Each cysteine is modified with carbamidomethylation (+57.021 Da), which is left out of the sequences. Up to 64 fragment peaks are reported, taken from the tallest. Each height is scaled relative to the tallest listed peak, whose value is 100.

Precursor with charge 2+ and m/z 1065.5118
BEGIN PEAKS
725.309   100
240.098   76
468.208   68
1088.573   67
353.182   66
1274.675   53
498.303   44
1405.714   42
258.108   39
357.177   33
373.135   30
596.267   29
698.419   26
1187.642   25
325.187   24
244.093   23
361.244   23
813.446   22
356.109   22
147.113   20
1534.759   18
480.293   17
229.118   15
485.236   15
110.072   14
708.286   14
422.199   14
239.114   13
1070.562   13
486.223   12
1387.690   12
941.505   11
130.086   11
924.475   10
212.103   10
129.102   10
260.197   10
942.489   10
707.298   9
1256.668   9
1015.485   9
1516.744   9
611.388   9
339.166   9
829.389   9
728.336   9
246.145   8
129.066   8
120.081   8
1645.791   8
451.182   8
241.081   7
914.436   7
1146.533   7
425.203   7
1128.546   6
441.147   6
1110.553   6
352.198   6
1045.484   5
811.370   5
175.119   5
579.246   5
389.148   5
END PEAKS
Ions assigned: y(1)+ at 147.113, y(2)+ at 260.197, y(3)+ at 361.244, y(4)+ at 498.303, y(5)+ at 611.388, y(6)+ at 698.419, y(7)+ at 813.446, y(8)+ at 941.505, y(9)+ at 1088.573, y(10)+ at 1187.642, y(11)+ at 1274.675, y(12)+ at 1405.714, y(13)+ at 1534.759, b(2)+ at 240.098, b(3)+ at 353.182, b(4)+ at 468.208, b(5)+ at 596.267, b(6)+ at 725.309, y(1)-H2O+ at 129.102, y(1)-NH3+ at 130.086, y(4)-H2O+ at 480.293, y(8)-NH3+ at 924.475, y(9)-H2O+ at 1070.562, y(11)-H2O+ at 1256.668, y(13)-H2O+ at 1516.744, y(14)-NH3+ at 1645.791, b(4)-NH3+ at 451.182, b(5)-NH3+ at 579.246, b(6)-H2O+ at 707.298, b(6)-NH3+ at 708.286, a(2)+ at 212.103, a(3)+ at 325.187, internal LD at 229.118, internal HT at 239.114, internal DQ at 244.093, internal QE at 258.108, internal LHT at 352.198, internal QLD at 357.177, internal DQE at 373.135, internal QEM at 389.148, internal QLDQ at 485.236, internal LDQE at 486.223, H immonium at 110.072, F immonium at 120.081
Suggested sequence: (-17.03)-QQLDQEMSVFQDSLHTLK (prob. 0.99)
Modified residues: cyclisation to pyroglutamate on the N-terminus | Molecular formula: C92H144N24O32S | Precursor error: -0.4 ppm | Organism: Spodoptera frugiperda | Observed mass: 2129.009 Da | Residues whose order the peaks leave open: Q1-Q2

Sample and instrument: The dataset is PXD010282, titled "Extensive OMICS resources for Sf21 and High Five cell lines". Species listed for the study: Spodoptera frugiperda and Trichoplusia ni. Cell pellets lysed by sonication in RapiGest, reduced/alkylated, TCA precipitated, LysC/trypsin digested, HLB desalted, offline high-pH RP fractionation into 10 pooled fractions; nanoLC-MS/MS DDA HCD on Orbitrap Fusion Lumos. The sample: strain: Sf21; material: cells; extract: tryptic peptides, high pH reversed-phase prefractionated; method: MaxQuant Andromeda peak list, HCD FTMS. Enzymatic digestion was performed using trypsin. These are deconvoluted peaks, so an ion of higher charge, the precursor included, can appear at its 1+ m/z.